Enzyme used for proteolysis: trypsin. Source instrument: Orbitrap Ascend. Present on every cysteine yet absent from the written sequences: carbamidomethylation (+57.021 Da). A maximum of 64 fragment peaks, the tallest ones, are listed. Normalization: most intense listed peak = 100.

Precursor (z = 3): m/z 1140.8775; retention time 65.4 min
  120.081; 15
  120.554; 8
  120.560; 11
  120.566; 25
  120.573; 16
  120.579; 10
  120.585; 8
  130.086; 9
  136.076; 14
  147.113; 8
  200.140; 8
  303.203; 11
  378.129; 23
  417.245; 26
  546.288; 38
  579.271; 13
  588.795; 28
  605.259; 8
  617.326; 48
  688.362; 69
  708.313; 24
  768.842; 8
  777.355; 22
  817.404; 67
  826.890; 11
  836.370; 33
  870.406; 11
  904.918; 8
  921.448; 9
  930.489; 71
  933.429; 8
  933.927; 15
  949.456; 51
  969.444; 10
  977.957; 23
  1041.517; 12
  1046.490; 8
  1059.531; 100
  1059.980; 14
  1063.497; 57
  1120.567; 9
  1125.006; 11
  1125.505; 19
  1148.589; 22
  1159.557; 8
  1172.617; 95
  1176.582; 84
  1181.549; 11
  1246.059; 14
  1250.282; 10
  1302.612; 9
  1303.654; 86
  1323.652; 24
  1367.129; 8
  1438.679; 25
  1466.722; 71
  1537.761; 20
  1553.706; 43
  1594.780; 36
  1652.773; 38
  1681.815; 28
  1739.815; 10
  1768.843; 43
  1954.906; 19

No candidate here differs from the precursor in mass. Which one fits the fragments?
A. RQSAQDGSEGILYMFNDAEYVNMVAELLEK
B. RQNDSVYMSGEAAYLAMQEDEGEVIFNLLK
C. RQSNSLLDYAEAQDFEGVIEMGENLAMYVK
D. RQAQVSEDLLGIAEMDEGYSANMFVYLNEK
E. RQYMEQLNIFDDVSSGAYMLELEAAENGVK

E (RQYMEQLNIFDDVSSGAYMLELEAAENGVK). Matched b and y ions stand at 1 for A, 1 for B, 2 for C, 1 for D and 38 for E.

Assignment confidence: 99%
Matched peaks: y(1) +K 147.113, y(3) +GV 303.203, y(4) +N 417.245, y(5) +E 546.288, y(6) +A 617.326, y(7) +A 688.362, y(8) +E 817.404, y(9) +L 930.489, y(10) +E 1059.531, y(11) +L 1172.617, y(12) +M 1303.654, y(13) +Y 1466.722, y(14) +A 1537.761, y(15) +G 1594.780, y(16) +S 1681.815, y(17) +S 1768.843, b(4) 579.271, b(5) +E 708.313, b(6) +Q 836.370, b(7) +L 949.456, b(8) +N 1063.497, b(9) +I 1176.582, b(9)^2+ 588.795, b(10) +F 1323.652, b(11) +D 1438.679, b(12) +D 1553.706, b(12)^2+ 777.355, b(13) +V 1652.773, b(13)^2+ 826.890, b(14) +S 1739.815, b(14)^2+ 870.406, b(17) +SGA 1954.906, b(17)^2+ 977.957, b(19)^2+ +YM 1125.006, b(20)^2+ +L 1181.549, b(21)^2+ +E 1246.059, b(22)^2+ +L 1302.612, b(23)^2+ +E 1367.129, y(1)-NH3 130.086, y(10)-H2O 1041.517, b(9)-NH3 1159.557, b(12)-NH3^2+ 768.842, b(15)-H2O^2+ 904.918, b(16)-H2O^2+ 933.429, b(16)-NH3^2+ 933.927, b(17)-NH3^2+ 969.444, a(9) 1148.589, internal FDD 378.129, F immonium 120.081, Y immonium 136.076, b(19)^2+ M+1 1125.505